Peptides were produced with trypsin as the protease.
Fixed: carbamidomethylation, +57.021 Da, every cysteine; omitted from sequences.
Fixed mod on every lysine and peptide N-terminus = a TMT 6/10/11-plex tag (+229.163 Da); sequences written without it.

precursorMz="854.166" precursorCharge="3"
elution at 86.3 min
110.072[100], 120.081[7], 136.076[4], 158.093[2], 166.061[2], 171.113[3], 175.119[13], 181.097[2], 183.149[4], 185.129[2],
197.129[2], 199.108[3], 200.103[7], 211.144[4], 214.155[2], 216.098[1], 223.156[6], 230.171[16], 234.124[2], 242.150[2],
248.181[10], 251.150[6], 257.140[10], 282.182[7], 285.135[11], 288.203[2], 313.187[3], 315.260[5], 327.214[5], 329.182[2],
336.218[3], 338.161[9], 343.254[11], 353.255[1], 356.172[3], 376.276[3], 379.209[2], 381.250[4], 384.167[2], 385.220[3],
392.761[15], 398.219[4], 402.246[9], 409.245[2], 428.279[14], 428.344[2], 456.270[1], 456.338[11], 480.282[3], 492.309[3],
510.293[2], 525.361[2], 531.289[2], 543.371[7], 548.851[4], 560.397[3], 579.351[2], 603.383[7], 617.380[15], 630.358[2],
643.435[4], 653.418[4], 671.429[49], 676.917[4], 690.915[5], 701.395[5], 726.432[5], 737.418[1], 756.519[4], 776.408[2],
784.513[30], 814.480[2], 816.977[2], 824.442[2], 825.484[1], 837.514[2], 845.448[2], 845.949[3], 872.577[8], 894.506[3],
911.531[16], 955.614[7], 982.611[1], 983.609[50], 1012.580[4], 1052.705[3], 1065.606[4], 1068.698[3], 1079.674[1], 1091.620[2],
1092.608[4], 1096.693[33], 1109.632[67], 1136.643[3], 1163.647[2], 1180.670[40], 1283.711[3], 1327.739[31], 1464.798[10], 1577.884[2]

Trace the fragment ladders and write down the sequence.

The neutral mass is 2559.476 Da for the 3+ precursor at m/z 854.166.

y ions, from the C-terminus, starting at water plus a proton (19.018):
y1 175.119: +156.101 = R
y2 288.203: +113.084 = L/I
y3 402.246: +114.043 = N
y4 531.289: +129.043 = E
y5 630.358: +99.069 = V
y6 701.395: +71.037 = A
y7 814.480: +113.085 = L/I
y8 911.531: +97.051 = P
y9 1012.580: +101.049 = T
y10 1109.632: +97.052 = P
y11 1180.670: +71.038 = A
y12 1327.739: +147.069 = F
y13 1464.798: +137.059 = H
y14 1577.884: +113.086 = L/I
From the last y ion to the intact peptide (MH+): 982.60 = an open gap

b ladder from the N-terminus, baseline proton = 1.007:
b1 343.254: +342.247 = L/I with the terminal +229.16
b2 456.338: +113.084 = L/I
b3 543.371: +87.033 = S
b4 671.429: +128.058 = Q
b5 784.513: +113.084 = L/I
b7 983.609: +199.096 = possibly A + Q
b8 1096.693: +113.084 = L/I

These steps get as far as LLSQL[gap 199.096]LHFAPTPLAVENLR, leaving the gaps open. L is written for L/I.

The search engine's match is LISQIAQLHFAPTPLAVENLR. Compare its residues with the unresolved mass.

The gap of 199.096 is AQ, calculated 199.096.
The peptide's calculated mass is 2559.474 Da.

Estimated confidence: 99%
Fragment assignments: 110.072 (imm(H)) | 120.081 (imm(F)) | 158.093 (y(1)-NH3) | 171.113 (int. AV) | 175.119 (y(1)) | 181.097 (int. PT-H2O) | 183.149 (int. PL-CO) | 185.129 (int. IA) | 199.108 (int. PT) | 200.103 (int. AQ) | 211.144 (int. PL) | 214.155 (int. QI-CO) | 216.098 (int. SQ) | 223.156 (int. LH-CO) | 230.171 (whole tag) | 242.150 (int. QI) | 251.150 (int. LH) | 257.140 (y(4)-H2O 2+) | 282.182 (int. PLA) | 285.135 (int. HF) | 288.203 (y(2)) | 313.187 (int. QIA) | 315.260 (a(1)) | 329.182 (int. ISQ) | 343.254 (b(1)) | 356.172 (int. HFA) | 379.209 (int. QLH) | 381.250 (int. PLAV) | 385.220 (y(3)-NH3) | 398.219 (int. LHF) | 402.246 (y(3)) | 409.245 (int. PTPL) | 428.344 (a(2)) | 456.270 (y(8) 2+) | 456.338 (b(2)) | 480.282 (int. PTPLA) | 510.293 (int. PLAVE) | 525.361 (b(3)-H2O) | 531.289 (y(4)) | 543.371 (b(3)) | 579.351 (int. PTPLAV) | 617.380 (b(9) 2+) | 630.358 (y(5)) | 643.435 (a(4)) | 653.418 (b(4)-H2O) | 671.429 (b(4)) | 690.915 (b(10) 2+) | 701.395 (y(6)) | 726.432 (b(11) 2+) | 756.519 (a(5)) | 784.513 (b(5)) | 814.480 (y(7)) | 816.977 (b(13)-NH3 2+) | 825.484 (b(13) 2+) | 894.506 (y(8)-NH3) | 911.531 (y(8)) | 955.614 (a(7)) | 983.609 (b(7)) | 1012.580 (y(9)) | 1068.698 (a(8)) | 1079.674 (b(8)-NH3) | 1091.620 (y(10)-H2O) | 1092.608 (y(10)-NH3) | 1096.693 (b(8)) | 1109.632 (y(10)) | 1163.647 (y(11)-NH3) | 1180.670 (y(11)) | 1327.739 (y(12)) | 1464.798 (y(13)) | 1577.884 (y(14))